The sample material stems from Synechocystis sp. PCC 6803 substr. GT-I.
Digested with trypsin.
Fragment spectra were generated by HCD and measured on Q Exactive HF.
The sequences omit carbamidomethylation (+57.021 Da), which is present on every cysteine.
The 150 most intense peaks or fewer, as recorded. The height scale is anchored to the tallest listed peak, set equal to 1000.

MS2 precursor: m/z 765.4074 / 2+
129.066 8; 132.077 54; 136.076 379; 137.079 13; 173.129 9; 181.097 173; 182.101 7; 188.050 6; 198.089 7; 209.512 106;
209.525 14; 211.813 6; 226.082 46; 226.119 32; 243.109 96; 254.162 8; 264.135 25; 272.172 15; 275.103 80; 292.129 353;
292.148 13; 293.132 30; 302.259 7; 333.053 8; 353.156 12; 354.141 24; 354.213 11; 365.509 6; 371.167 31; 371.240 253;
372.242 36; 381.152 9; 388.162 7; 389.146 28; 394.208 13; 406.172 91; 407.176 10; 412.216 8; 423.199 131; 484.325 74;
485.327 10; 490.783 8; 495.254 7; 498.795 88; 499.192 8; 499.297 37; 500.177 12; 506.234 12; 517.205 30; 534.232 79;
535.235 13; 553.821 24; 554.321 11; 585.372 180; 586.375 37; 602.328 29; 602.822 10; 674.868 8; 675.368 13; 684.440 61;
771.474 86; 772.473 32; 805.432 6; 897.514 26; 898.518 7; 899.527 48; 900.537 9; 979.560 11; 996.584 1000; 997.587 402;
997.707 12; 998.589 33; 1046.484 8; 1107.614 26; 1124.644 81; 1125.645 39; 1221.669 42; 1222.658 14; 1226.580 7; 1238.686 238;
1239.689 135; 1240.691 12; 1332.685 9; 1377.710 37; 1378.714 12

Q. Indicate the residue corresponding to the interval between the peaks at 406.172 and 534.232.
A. The difference is 128.060, which corresponds to glutamine (Q), residue mass 128.059.

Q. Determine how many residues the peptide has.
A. Peptide length = 13 residues.

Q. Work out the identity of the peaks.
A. [(371.240, "y3"), (484.325, "y4"), (585.372, "y5"), (684.440, "y6"), (771.474, "y7"), (899.527, "y8"), (996.584, "y9"), (498.795, "y9^2"), (1124.644, "y10"), (1238.686, "y11"), (292.129, "b2"), (406.172, "b3"), (534.232, "b4"), (1046.484, "b9"), (354.213, "y3-NH3"), (979.560, "y9-NH3"), (1107.614, "y10-NH3"), (553.821, "y10-H2O^2"), (1221.669, "y11-NH3"), (674.868, "y12-H2O^2"), (675.368, "y12-NH3^2"), (275.103, "b2-NH3"), (388.162, "b3-H2O"), (389.146, "b3-NH3"), (517.205, "b4-NH3"), (264.135, "a2"), (506.234, "a4"), (226.119, "int(QP)"), (243.109, "int(QN)"), (254.162, "int(PR)"), (371.167, "int(QNQ)"), (412.216, "int(PQSV)"), (136.076, "Imm-Y"), (137.079, "Imm-Y M+1"), (293.132, "b2 M+1"), (372.242, "y3 M+1"), (407.176, "b3 M+1"), (485.327, "y4 M+1"), (499.297, "y9^2 M+1"), (535.235, "b4 M+1"), (554.321, "y10-H2O^2 M+1"), (586.375, "y5 M+1"), (772.473, "y7 M+1"), (900.537, "y8 M+1"), (997.587, "y9 M+1"), (998.589, "y9 M+2"), (1125.645, "y10 M+1"), (1239.689, "y11 M+1"), (1240.691, "y11 M+2")]

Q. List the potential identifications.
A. YQNQPQSVTLPRV [99%]

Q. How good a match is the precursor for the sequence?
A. Calc. m/z 765.4072, error +0.3 ppm.

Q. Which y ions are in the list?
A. y3, y4, y5, y6, y7, y8, y9, y10 and y11.

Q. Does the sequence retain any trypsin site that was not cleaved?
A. Missed cleavages: 1; C-terminal to R12.

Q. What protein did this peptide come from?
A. Sll1258 protein (sll1258, P74073), residues 181 to 193.